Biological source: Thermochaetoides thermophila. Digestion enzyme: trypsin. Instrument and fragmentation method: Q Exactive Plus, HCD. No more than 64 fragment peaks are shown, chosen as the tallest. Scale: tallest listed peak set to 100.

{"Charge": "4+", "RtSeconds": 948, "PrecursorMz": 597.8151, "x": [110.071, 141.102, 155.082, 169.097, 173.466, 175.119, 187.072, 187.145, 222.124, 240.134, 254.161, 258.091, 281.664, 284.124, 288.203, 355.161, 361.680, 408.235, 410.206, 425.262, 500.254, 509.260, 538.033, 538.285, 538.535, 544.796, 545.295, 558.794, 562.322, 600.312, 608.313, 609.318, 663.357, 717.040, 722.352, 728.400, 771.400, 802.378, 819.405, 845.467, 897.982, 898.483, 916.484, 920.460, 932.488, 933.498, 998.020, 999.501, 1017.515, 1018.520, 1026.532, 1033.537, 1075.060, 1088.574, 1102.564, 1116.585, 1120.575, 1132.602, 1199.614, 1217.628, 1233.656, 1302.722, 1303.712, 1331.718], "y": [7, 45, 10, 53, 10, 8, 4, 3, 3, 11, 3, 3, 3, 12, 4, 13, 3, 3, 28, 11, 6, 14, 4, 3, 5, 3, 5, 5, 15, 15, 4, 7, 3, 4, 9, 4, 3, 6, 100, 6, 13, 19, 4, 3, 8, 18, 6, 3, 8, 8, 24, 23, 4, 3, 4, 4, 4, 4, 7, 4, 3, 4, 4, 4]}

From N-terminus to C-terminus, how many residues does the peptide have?
Peptide length = 22 residues.

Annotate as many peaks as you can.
[(175.119, "y1"), (288.203, "y2"), (425.262, "y3"), (562.322, "y4"), (281.664, "y4^2+"), (722.352, "y5"), (361.680, "y5^2+"), (819.405, "y6"), (410.206, "y6^2+"), (932.488, "y7"), (1033.537, "y8"), (1132.602, "y9"), (1233.656, "y10"), (771.400, "y13^2+"), (897.982, "y15^2+"), (933.498, "y16^2+"), (998.020, "y17^2+"), (1026.532, "y18^2+"), (1075.060, "y19^2+"), (717.040, "y19^3+"), (538.033, "y19^4+"), (169.097, "b2"), (240.134, "b3"), (408.235, "y3-17"), (545.295, "y4-17"), (802.378, "y6-17"), (222.124, "b3-18"), (141.102, "a2"), (155.082, "internal-PG"), (187.072, "internal-GE"), (254.161, "internal-PR"), (258.091, "internal-PC[Carbamidomethyl]"), (284.124, "internal-PGE"), (355.161, "internal-APGE"), (608.313, "internal-PGEAPR"), (663.357, "internal-PRPPNT"), (110.071, "immonium H"), (538.285, "y19^4+ M+1"), (538.535, "y19^4+ M+2"), (898.483, "y15^2+ M+1")]

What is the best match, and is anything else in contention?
{"APAPGEAPRPPNTVTIPC[Carbamidomethyl]HHIR": "very strong, 99%"}